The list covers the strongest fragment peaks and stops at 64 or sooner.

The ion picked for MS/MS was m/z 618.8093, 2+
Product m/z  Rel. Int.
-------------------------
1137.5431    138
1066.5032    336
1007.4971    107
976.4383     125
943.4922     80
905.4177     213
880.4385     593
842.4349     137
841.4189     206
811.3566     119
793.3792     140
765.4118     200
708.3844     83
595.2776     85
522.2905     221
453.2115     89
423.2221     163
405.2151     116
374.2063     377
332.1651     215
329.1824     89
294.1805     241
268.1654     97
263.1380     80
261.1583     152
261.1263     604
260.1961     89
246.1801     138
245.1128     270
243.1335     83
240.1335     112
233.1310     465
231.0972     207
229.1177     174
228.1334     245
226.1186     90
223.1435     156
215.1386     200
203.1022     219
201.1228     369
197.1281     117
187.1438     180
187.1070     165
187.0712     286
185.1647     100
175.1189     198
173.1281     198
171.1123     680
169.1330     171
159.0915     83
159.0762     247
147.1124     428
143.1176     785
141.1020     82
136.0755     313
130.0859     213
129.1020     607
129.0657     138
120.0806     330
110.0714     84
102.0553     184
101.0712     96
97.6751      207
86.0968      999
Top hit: VAGQ[Deamidated]DGSVVQ[Deamidated]FK (very likely)
Mods: deamidation on Q4 and deamidation on Q10
Formula: C54H85N13O20
Monoisotopic mass: 1235.6034 Da
Precursor error: +0.5 ppm
Bonds covered: 10 of 11
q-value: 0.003
Precursor neutral mass: 1235.604 Da
Stretches of unproven order: S7-V8
Fragment annotation: y1 147.1124, y2 294.1805, y3 423.2221, y4 522.2905, y6 708.3844, y7 765.4118, y8 880.4385, y10 1066.5032, y11 1137.5431, b2 171.1123, b3 228.1334, y1-H2O 129.1020, y1-NH3 130.0859, y3-H2O 405.2151, y7-H2O(2+) 374.2063, a2 143.1176, imm(F) 120.0806

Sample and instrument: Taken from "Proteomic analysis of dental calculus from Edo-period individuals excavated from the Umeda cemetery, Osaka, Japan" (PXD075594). The analysed material came from Homo sapiens. Recorded for this sample: material: dental calculus (archaeological). Proteins were cut into peptides with trypsin. The peptide ions were fragmented by HCD; the mass spectrometer was Q Exactive Plus.